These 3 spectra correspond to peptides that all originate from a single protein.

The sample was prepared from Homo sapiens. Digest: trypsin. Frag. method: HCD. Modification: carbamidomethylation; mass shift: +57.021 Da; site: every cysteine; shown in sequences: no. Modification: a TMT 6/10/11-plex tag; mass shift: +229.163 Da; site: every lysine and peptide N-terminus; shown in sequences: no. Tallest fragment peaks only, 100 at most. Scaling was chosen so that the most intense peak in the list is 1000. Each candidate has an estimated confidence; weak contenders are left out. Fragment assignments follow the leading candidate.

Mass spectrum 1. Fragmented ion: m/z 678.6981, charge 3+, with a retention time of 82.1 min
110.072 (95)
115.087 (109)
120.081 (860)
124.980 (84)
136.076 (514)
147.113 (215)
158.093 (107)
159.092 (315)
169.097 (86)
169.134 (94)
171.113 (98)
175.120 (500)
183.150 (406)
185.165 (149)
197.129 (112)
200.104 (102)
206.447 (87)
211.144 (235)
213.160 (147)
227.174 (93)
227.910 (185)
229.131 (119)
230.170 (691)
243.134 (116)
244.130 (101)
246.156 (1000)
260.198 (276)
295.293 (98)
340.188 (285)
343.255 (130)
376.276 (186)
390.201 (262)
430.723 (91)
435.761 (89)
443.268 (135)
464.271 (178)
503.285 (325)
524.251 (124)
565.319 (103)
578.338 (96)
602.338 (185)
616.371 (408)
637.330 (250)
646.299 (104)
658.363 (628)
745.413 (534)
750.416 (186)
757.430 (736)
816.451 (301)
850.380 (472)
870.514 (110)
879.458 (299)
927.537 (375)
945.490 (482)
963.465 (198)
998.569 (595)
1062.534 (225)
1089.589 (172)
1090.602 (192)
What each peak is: y1 +R 175.120, y2 +A 246.156, y4 +YD 524.251, y5 +I 637.330, y6 +I 750.416, y7 +E 879.458, y9 +PL 1089.589, b1 +C 390.201, b2 +I 503.285, b3 +I 616.371, b4 +E 745.413, b5 +A 816.451, b6 +E 945.490, y1-NH3 158.093, y2-NH3 229.131, int. EPL 340.188, imm(Y) 136.076, tag ion 230.170, y9 13C 1090.602
Best match: CIIEAEPLEIIYDAR, almost certain, 99%

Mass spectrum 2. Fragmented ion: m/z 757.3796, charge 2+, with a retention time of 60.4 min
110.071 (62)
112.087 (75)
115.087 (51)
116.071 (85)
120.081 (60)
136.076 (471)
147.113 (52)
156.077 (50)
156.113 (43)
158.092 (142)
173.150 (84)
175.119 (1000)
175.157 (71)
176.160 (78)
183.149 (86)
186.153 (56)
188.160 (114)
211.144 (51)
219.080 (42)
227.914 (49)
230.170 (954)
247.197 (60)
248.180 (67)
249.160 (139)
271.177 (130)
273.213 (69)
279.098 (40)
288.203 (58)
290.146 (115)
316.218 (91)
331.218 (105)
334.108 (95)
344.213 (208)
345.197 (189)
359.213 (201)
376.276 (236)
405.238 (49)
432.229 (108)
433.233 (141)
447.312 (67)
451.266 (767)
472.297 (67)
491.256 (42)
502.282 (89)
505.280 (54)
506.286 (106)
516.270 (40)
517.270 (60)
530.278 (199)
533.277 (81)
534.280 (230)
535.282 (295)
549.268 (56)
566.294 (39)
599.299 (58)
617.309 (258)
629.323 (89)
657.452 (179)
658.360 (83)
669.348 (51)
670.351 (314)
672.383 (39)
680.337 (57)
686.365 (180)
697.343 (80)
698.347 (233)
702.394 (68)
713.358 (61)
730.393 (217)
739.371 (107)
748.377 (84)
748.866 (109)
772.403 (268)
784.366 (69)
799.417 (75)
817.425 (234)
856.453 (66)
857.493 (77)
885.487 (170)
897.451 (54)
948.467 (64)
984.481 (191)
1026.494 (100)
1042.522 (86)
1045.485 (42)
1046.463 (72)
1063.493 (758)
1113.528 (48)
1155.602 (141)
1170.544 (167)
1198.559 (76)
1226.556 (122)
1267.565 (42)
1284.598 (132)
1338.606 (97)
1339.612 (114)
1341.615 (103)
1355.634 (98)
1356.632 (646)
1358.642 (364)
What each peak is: y1 +R 175.119, y2 +I 288.203, y3 +Y 451.266, y4 +D 566.294, y6 +SM 784.366, y7 +L 897.451, y8 +S 984.481, y9 +E 1113.528, y10 +G 1170.544, b1 +N 344.213, b3 +GE 530.278, b4 +S 617.309, b5 +L 730.393, b6 +S 817.425, b7 +M 948.467, b8 +D 1063.493, b9 +Y 1226.556, y1-NH3 158.092, y2-NH3 271.177, y4-NH3 549.268, b4-H2O 599.299, b6-H2O 799.417, b8-H2O 1045.485, b8-NH3 1046.463, a1 316.218, a3 502.282, a5 702.394, a9 1198.559, parent-H2O++ 748.377, parent-NH3++ 748.866, int. SM 219.080, int. DY 279.098, int. SMD 334.108, imm(R-NH3) 112.087, imm(Y) 136.076, tag ion 230.170
Best match: NGESLSMDYIR, almost certain, 99%

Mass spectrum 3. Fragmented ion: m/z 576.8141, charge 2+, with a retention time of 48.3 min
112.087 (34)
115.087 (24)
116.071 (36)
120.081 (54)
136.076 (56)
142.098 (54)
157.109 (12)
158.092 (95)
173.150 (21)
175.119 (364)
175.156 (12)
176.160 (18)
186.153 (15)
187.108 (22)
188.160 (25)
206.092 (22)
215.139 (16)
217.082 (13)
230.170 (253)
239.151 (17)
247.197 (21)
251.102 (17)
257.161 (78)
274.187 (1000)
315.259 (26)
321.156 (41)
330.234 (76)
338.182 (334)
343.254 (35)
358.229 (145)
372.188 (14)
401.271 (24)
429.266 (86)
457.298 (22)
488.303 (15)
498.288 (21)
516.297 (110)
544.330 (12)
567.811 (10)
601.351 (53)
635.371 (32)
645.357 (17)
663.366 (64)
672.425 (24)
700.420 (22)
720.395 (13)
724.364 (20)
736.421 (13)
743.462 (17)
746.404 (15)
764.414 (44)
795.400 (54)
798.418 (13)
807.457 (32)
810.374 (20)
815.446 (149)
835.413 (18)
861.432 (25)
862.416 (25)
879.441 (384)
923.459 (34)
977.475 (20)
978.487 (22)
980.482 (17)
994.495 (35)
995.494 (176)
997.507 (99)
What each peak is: y1 +R 175.119, y2 +V 274.187, y6 724.364, y7 +A 795.400, b1 +Q 358.229, b2 +A 429.266, b3 +S 516.297, b4 +F 663.366, b5 +T 764.414, b6 +D 879.441, y1-H2O 157.109, y1-NH3 158.092, y2-NH3 257.161, y3-NH3 372.188, b3-H2O 498.288, b4-H2O 645.357, b5-H2O 746.404, b6-H2O 861.432, b6-NH3 862.416, a1 330.234, a2 401.271, a3 488.303, a4 635.371, a5 736.421, parent-H2O++ 567.811, int. TD 217.082, imm(R-NH3) 112.087, imm(F) 120.081, tag ion 230.170
Best match: QASFTDVR, almost certain, 99%

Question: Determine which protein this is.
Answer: Intermembrane lipid transfer protein VPS13A (VPS13A, Q96RL7).